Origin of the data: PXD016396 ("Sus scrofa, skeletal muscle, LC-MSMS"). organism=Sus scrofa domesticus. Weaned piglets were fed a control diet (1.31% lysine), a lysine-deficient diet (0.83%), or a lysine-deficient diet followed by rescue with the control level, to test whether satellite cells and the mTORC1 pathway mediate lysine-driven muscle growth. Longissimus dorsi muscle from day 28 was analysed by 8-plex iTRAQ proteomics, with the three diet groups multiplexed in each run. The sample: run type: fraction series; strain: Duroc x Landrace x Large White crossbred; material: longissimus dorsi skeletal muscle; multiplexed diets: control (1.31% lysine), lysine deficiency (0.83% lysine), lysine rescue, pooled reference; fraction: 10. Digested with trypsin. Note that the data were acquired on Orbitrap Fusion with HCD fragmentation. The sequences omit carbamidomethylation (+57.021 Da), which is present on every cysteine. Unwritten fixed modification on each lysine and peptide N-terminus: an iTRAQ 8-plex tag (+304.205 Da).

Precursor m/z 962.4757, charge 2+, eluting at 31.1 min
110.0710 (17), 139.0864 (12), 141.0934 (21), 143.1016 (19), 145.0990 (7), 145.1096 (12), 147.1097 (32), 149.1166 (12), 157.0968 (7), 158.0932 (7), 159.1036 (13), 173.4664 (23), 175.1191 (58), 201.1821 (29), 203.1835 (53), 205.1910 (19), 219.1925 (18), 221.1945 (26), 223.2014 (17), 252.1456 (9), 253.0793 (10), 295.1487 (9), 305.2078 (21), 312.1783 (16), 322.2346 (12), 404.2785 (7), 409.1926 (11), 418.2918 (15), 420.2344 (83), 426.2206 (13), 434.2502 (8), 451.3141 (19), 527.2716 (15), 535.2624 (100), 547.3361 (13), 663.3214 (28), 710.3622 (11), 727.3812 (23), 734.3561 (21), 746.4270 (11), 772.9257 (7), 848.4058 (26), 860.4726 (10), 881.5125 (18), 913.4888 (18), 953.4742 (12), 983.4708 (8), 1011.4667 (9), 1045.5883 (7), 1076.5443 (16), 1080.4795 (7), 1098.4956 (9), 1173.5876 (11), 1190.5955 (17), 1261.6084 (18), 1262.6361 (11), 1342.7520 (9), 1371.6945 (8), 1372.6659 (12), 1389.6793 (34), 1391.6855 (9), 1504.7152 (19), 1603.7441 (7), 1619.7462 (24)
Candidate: DDQANYSVSLTNHR (prob. 99%)
Precursor error: -1.1 ppm; Intensity explained: 54%; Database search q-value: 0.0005; Precursor neutral mass: 1922.937 Da
Explained peaks: 110.0710: immonium H; 158.0932: y1-17; 175.1191: y1; 295.1487: y2-17; 312.1783: y2; 409.1926: y3-17; 420.2344: b1; 426.2206: y3; 527.2716: y4; 535.2624: b2; 663.3214: b3; 710.3622: y6-17; 727.3812: y6; 734.3561: b4; 848.4058: b5; 913.4888: y8; 953.4742: precursor-18(2+); 983.4708: a6; 1011.4667: b6; 1076.5443: y9; 1080.4795: b7-18; 1098.4956: b7; 1173.5876: y10-17; 1190.5955: y10; 1261.6084: y11; 1371.6945: y12-18; 1372.6659: y12-17; 1389.6793: y12; 1504.7152: y13